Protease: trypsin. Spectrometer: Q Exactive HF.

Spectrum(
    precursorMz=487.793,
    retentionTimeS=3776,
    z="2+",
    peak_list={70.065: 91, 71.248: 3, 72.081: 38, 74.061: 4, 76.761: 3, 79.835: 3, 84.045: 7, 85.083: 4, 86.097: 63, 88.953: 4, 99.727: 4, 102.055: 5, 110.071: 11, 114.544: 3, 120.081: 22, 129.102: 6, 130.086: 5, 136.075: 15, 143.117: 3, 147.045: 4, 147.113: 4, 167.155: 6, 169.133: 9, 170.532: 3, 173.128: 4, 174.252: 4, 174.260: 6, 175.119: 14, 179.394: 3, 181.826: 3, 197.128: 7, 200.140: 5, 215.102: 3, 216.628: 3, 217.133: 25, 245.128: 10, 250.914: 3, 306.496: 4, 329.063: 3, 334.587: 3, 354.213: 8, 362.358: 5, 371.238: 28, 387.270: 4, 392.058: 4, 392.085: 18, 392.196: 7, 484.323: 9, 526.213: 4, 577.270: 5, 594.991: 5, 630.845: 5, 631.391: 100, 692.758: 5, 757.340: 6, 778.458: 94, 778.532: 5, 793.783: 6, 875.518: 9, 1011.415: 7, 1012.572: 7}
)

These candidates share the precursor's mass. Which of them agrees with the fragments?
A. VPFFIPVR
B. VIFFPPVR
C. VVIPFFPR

Answer A: VPFFIPVR.

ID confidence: very strong, 99%
Assignments:
70.065  imm P
72.081  imm V
86.097  imm L/I
120.081  imm F
169.133  a2
175.119  y1
197.128  b2
217.133  int PF-CO
245.128  int PF
354.213  y3-NH3
371.238  y3
392.196  int PFF
484.323  y4
631.391  y5
778.458  y6
875.518  y7